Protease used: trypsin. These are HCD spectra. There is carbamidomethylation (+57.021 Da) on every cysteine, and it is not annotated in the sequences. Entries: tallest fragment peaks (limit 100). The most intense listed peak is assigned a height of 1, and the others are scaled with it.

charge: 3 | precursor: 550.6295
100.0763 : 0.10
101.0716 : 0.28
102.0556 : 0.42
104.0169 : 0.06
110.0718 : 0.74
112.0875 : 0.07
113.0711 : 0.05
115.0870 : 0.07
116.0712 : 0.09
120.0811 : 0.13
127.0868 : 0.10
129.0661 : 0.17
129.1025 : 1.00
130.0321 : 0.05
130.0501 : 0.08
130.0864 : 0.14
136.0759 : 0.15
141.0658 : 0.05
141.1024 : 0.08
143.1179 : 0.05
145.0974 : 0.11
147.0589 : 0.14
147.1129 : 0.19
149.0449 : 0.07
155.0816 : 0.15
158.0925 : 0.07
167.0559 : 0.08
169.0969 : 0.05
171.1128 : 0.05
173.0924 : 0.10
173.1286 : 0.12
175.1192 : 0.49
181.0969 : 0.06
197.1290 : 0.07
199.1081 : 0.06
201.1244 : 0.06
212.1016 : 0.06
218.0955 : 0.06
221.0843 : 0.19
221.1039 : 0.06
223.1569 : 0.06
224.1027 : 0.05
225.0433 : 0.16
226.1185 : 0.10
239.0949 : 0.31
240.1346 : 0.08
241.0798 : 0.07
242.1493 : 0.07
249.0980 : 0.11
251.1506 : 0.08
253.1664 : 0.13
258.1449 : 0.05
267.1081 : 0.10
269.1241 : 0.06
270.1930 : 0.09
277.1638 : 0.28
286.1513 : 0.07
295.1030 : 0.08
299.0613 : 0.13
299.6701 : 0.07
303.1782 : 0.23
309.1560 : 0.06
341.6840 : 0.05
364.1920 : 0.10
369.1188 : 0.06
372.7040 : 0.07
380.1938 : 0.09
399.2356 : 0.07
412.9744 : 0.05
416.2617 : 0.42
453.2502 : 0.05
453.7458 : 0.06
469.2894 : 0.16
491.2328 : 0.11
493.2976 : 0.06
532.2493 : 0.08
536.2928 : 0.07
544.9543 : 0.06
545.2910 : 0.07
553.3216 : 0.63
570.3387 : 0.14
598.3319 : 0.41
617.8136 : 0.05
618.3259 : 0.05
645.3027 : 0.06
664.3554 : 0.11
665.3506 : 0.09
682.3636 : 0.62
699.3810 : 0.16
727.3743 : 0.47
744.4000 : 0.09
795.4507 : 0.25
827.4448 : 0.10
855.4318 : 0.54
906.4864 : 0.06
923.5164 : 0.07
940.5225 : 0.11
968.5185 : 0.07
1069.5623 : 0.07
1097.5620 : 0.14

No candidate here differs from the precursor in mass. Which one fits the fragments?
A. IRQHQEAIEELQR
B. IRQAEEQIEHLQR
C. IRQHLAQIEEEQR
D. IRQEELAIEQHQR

Answer: B
Looking at matched b and y ions, we get 5 for A, 19 for B, 3 for C and 3 for D.

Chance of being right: 99%
Peak labels:
110.0718	imm. H
553.3216	y4
682.3636	y5
855.4318	b7
175.1192	y1
727.3743	b6
102.0556	imm. E
416.2617	y3
598.3319	b5
277.1638	y4(2+)
101.0716	imm. Q
795.4507	y6
303.1782	y2
469.2894	b4
699.3810	a6
570.3387	a5
1097.5620	b9
253.1664	b2-NH3
249.0980	int EH-H2O
940.5225	a8
664.3554	y5-H2O
364.1920	b6(2+)
127.0868	b2-NH3(2+)
267.1081	int EH
665.3506	b11-H2O(2+)
270.1930	b2
380.1938	int IEH
251.1506	int HL
536.2928	y4-NH3
286.1513	y2-NH3
158.0925	y1-NH3
1069.5623	a9
968.5185	b8
112.0875	imm. R-NH3
299.6701	b5(2+)
242.1493	int QI
545.2910	p-NH3(3+)+i
923.5164	y7
399.2356	y3-NH3
223.1569	int HL-CO
453.7458	y7-NH3(2+)
906.4864	y7-NH3
544.9543	p-NH3(3+)
341.6840	y5(2+)
453.2502	y7-H2O(2+)
617.8136	b10(2+)